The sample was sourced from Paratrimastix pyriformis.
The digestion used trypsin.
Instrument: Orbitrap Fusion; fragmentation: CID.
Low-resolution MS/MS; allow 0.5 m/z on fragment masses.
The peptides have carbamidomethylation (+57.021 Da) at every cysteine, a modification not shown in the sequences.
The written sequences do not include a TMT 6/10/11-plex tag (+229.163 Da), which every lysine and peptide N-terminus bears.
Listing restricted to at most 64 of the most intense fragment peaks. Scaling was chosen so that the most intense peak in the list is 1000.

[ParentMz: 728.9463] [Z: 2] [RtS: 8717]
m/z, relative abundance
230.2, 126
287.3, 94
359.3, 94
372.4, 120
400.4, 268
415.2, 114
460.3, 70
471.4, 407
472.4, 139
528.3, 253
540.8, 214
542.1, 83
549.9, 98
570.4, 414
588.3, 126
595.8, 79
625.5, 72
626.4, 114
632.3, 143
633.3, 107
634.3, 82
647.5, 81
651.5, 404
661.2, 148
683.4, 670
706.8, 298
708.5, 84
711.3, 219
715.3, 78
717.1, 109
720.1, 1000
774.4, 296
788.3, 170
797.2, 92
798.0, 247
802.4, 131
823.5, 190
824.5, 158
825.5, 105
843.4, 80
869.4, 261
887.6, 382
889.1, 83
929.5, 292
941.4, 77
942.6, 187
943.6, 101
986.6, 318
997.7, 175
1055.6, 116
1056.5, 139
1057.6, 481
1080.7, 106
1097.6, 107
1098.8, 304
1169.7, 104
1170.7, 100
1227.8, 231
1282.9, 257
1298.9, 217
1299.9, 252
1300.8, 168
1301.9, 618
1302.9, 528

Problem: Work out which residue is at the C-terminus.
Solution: R, that is, arginine.

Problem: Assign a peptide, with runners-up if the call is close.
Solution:
1. GLAVLWQTLAR: very high

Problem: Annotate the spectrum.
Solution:
- precursor-H2O²⁺, 720.1
- b5, 683.4
- y9, 1057.6
- b4, 570.4
- b3, 471.4
- y7, 887.6
- y8, 986.6
- b8, 1098.8
- y6, 774.4
- b2, 400.4
- b6 or y7-H2O, 869.4
- b10, 1282.9
- b7, 997.7
- b3+i, 472.4
- y5, 588.3
- a2, 372.4
- b8-H2O, 1080.7
- y3, 359.3
- b1, 287.3
- y4, 460.3

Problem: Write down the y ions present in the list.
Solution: y3, y4, y5, y6, y7, y8 and y9.

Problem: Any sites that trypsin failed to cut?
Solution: Zero missed sites.